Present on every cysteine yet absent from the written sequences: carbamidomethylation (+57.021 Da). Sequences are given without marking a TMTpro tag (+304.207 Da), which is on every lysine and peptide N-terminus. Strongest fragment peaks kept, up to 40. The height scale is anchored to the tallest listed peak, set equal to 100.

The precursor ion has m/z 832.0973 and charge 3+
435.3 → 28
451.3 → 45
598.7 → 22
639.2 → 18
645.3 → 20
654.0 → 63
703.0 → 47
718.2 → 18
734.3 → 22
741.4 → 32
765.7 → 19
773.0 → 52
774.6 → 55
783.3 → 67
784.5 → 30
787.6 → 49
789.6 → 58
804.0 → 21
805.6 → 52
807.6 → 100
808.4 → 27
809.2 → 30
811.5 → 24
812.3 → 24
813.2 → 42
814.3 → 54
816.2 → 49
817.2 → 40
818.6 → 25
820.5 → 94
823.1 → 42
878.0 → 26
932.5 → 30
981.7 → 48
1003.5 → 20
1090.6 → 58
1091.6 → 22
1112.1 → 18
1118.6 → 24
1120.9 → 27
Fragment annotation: 435.3 (y_3 +LFR) | 734.3 (y_6 +IAD) | 932.5 (y_8 +TP) | 1003.5 (y_9 +A) | 1090.6 (y_10 +S) | 645.3 (b_8^2) | 703.0 (b_9^2 +D) | 654.0 (b_9-98^2) | 981.7 (b_16-98^2) | 1091.6 (y_10 M+1)
Peptide: HRPSS(ph)LNLDSATPIADLFR (confidence 60%) or HRPS(ph)SLNLDSATPIADLFR (confidence 40%)
Protein: Rho GTPase-activating protein 31 (Arhgap31, A6X8Z5)
Protein positions: 1089-1107
Organism: Mus musculus
Measured neutral mass: 2493.270 Da

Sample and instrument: The sample was sourced from Mus musculus. Urea lysis, reduction/alkylation, Lys-C/trypsin digestion, TMT16plex (heart, kidney) or TMT11plex (liver) labelling with pooled reference channel, Fe-NTA phosphopeptide enrichment; nanoLC on Orbitrap Eclipse/Lumos, SPS-MS3, FAIMS. Digestion of the proteins employed Lys-C. MS2 fragmentation method: CID. MS2 resolution: low (0.5 m/z tolerance).